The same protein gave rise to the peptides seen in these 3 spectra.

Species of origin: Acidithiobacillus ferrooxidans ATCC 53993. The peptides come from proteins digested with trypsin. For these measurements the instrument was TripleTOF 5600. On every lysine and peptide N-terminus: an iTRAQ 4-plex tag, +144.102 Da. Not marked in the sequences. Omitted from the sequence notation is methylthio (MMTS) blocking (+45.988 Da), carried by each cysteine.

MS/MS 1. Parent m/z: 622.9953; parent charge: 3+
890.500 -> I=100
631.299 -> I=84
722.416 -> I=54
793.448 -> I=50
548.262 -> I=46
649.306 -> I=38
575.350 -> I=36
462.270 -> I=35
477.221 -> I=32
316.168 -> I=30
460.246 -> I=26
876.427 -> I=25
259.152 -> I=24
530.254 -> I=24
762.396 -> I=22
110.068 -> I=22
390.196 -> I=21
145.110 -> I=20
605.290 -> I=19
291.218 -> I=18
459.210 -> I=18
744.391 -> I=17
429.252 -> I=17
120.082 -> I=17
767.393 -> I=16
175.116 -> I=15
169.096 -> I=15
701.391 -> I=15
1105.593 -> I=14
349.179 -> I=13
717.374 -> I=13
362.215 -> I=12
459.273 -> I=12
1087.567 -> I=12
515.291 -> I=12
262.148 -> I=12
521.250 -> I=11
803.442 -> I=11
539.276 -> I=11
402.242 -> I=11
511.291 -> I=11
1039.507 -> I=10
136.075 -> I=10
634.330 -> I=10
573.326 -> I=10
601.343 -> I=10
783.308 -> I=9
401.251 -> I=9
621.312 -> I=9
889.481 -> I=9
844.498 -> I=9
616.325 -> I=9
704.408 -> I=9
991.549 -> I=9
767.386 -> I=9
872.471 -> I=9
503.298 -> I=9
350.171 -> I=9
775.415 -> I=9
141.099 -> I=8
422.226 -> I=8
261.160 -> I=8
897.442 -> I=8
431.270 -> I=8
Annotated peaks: {"120.08": "Imm-F", "145.11": "tag ion", "169.10": "int PA", "175.12": "y1+", "259.15": "b1+", "261.16": "int FL", "262.15": "y2+", "349.18": "y3+", "390.20": "b2+", "459.21": "b3-H2O+", "462.27": "y4+", "477.22": "b3+", "530.25": "b4-H2O+", "548.26": "b4+", "575.35": "y5+", "601.34": "y11-NH3++", "621.31": "a5+", "631.30": "b5-H2O+", "649.31": "b5+", "704.41": "y6-H2O+", "722.42": "y6+", "744.39": "b6-H2O+", "762.40": "b6+", "793.45": "y7+", "876.43": "b7+", "890.50": "y8+", "991.55": "y9+", "1087.57": "y10-H2O+", "1105.59": "y10+"}
Potential peptides: {"NMSATLNTPAFLISSR": "almost certain, 99%"}

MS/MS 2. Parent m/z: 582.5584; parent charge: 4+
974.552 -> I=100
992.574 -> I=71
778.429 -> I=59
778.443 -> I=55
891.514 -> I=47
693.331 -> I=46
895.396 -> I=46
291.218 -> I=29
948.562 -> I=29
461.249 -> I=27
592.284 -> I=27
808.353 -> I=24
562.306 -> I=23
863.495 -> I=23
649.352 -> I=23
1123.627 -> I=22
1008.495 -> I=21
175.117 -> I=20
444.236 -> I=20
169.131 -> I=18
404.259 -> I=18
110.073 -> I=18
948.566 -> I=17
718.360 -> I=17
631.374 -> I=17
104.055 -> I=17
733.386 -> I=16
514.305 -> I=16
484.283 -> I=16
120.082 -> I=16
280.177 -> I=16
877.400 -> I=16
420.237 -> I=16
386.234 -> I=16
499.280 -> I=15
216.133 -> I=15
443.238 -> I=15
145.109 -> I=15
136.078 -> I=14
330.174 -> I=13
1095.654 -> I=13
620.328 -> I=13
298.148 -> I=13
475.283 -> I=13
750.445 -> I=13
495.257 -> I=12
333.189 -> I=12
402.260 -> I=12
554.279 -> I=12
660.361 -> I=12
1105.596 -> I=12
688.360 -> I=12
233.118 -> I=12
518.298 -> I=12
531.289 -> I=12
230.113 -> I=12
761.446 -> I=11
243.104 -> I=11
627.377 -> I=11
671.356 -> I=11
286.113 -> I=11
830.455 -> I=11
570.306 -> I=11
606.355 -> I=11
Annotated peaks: {"104.06": "Imm-M", "145.11": "tag ion", "175.12": "y1+", "230.11": "int QT", "333.19": "y3+", "443.24": "y4-H2O+", "461.25": "y4+", "554.28": "y10++", "562.31": "b7++", "592.28": "y5+", "631.37": "b3-H2O+", "660.36": "b9++", "693.33": "y6+", "750.45": "a4+", "778.44": "b4+", "808.35": "y7+", "877.40": "y8-H2O+", "891.51": "b5+", "895.40": "y8+", "974.55": "b6-H2O+", "992.57": "b6+", "1008.50": "y9+", "1105.60": "b7-H2O+", "1123.63": "b7+"}
Potential peptides: {"MKTEITMPVLSDTMQTGR": "almost certain, 99%"}

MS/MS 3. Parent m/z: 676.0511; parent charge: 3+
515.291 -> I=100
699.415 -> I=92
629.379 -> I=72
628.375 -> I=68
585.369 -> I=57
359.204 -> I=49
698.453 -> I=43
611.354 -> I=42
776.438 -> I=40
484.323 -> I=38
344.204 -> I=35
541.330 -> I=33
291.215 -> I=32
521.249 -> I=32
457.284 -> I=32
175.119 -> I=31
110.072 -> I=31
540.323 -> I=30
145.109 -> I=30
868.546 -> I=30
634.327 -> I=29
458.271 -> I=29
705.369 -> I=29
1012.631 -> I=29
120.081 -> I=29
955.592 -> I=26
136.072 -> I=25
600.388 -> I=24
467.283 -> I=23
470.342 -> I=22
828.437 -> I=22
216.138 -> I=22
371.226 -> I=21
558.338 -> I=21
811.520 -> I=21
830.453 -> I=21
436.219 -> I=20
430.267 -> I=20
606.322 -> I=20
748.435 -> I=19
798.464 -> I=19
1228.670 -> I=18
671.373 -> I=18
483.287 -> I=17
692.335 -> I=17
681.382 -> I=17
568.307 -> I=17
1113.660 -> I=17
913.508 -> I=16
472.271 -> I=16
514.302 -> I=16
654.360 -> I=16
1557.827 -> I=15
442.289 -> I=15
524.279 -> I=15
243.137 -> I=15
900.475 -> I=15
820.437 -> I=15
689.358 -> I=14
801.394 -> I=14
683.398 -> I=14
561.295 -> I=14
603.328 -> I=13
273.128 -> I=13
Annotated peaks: {"145.11": "tag ion", "175.12": "y1+", "359.20": "b2+", "371.23": "int SGLI", "458.27": "b3+", "484.32": "y4+", "515.29": "b4+", "585.37": "y5+", "628.38": "b5+", "698.45": "y6+", "699.42": "b6+", "776.44": "y16-NH3++", "913.51": "b8+", "955.59": "y9+", "1113.66": "y11+"}
Potential peptides: {"VDVGIAVDTGSGLITPVLR": "almost certain, 99%"}

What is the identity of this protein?
Dihydrolipoamide acetyltransferase component of pyruvate dehydrogenase complex (DN052_00385, A0A2W1KQM0).

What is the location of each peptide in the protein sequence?
MKTEITMPVLSDTMQTGR (1-18), NMSATLNTPAFLISSR (226-241), VDVGIAVDTGSGLITPVLR (291-309).

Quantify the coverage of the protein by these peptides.
They cover 13% of the protein, 53 of its 422 residues.